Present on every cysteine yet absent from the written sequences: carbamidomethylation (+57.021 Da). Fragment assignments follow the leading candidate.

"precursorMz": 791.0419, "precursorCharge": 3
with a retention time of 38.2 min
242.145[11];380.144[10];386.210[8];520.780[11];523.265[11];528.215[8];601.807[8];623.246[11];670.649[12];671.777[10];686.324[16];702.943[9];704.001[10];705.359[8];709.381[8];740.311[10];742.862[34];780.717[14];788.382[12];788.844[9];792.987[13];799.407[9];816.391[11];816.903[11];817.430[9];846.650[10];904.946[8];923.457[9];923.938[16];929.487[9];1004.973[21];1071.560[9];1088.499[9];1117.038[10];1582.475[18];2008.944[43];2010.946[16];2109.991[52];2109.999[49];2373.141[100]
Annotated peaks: 523.265: y5, 686.324: y6 +Y, 799.407: y7 +L, 742.862: y13^2, 816.391: y14^2 +F, 923.457: y16^2 +DV, 2008.944: y17 +Y, 1004.973: y17^2, 2109.999: y18 +T, 704.001: y18^3, 740.311: b7, 705.359: y12-H2O^2, 623.246: b6-H2O, 380.144: int TYD
Putative IDs:
1) GGFTYDVFGDRNDKLYGSFGR - highly likely, 90%
Monoisotopic mass: 2370.1029 Da
Error: +0.4 ppm
Matched intensity: 38%
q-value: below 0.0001
Source protein: OAR protein (CCNA_00974, A0A0H3C6X0)
Location: 598-618
Taxon: Caulobacter vibrioides
Measured neutral mass: 2370.104 Da

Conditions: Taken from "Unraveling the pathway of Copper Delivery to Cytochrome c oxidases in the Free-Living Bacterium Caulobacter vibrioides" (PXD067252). Origin (species): Caulobacter vibrioides NA1000. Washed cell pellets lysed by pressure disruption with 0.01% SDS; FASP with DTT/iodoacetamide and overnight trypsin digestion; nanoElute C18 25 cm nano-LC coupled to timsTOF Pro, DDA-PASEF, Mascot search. Sample conditions: strain: NA1000; material: whole cells. Proteolytic enzyme: trypsin. Instrument for these spectra: timsTOF Pro.